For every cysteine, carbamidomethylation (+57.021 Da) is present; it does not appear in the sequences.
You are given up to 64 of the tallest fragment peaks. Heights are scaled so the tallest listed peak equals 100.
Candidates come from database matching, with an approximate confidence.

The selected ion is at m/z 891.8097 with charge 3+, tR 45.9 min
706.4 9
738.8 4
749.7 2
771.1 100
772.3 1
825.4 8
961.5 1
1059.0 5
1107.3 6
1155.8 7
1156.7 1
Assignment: SLYPPPPPPQHLQM[Oxidation]LPLQLSTFR (60%)
Precursor neutral mass: 2672.407 Da
Marked peaks: y8 = 961.5 | y18^2 = 1059.0 | y18^3 = 706.4 | y19^2 = 1107.3 | y19^3 = 738.8 | y20^2 = 1155.8 | y20^3 = 771.1 | y21^3 = 825.4

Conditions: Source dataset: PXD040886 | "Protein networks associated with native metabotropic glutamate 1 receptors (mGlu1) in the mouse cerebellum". The sample was prepared from Mus musculus. Cerebellar P2 fractions solubilized in deoxycholate/NP-40/SDS, immunoprecipitated with anti-mGlu1α antibodies on Protein-A Dynabeads, short SDS-PAGE, in-gel trypsin digestion; nano-LC C18, LTQ Orbitrap XL, data-dependent top-10 CID, Sequest search. Experimental condition: material: cerebellum; treatment: immunoprecipitation with anti-mGlu1α antibody. Digestion of the proteins employed trypsin. Precursors were fragmented using CID. The fragment scans are low resolution (about ±0.5 m/z).